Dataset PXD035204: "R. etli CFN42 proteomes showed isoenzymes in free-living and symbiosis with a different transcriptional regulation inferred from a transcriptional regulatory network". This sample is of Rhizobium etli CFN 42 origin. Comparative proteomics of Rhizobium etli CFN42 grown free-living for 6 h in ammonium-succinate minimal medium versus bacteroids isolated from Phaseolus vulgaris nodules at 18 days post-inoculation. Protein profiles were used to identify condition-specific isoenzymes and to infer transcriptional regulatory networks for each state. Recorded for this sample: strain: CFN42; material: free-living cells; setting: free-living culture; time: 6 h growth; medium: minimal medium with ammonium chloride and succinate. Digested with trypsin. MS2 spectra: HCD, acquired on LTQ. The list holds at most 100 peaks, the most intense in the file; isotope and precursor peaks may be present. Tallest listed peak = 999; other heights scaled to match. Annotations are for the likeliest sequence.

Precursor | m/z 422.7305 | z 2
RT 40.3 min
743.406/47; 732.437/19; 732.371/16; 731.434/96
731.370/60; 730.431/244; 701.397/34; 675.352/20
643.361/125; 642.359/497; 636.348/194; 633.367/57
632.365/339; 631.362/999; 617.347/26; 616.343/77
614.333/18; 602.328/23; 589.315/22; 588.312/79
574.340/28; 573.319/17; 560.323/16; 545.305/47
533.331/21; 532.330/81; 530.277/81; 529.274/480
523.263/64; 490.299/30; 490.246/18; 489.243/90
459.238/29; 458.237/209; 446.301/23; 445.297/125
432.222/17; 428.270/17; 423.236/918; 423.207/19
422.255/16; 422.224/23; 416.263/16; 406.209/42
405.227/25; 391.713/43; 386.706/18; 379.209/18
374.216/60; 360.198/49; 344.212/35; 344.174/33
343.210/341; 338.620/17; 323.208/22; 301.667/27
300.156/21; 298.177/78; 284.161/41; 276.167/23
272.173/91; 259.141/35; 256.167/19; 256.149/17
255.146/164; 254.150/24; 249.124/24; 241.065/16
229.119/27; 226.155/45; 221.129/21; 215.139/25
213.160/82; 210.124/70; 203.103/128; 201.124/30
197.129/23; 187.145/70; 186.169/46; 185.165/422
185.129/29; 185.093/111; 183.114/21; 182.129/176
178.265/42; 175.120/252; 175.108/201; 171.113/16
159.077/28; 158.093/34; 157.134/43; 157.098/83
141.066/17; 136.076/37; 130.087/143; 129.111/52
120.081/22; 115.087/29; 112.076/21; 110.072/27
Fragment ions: 175.120 is y1, 272.173 is y2, 343.210 is y3, 458.237 is y4, 529.274 is y5, 642.359 is y6, 743.406 is y7, 203.103 is b2, 158.093 is y1-NH3, 255.146 is y2-NH3, 185.093 is b2-H2O, 298.177 is b3-H2O, 175.108 is a2, 300.156 is int. LAD, 256.149 is y2-NH3 13C, 344.212 is y3 13C, 459.238 is y4 13C, 530.277 is y5 13C, 643.361 is y6 13C
Interpretation: TTLADAPR (secure, 99%)
Modifications: none | Molecular formula: C35H61N11O13 | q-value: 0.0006 | Protein match: Probable zinc-type alcohol dehydrogenase protein (RHE_CH00489, Q2KCX6) | Species: Rhizobium etli | Measured neutral mass: 843.446 Da | Residues the ladder does not order: none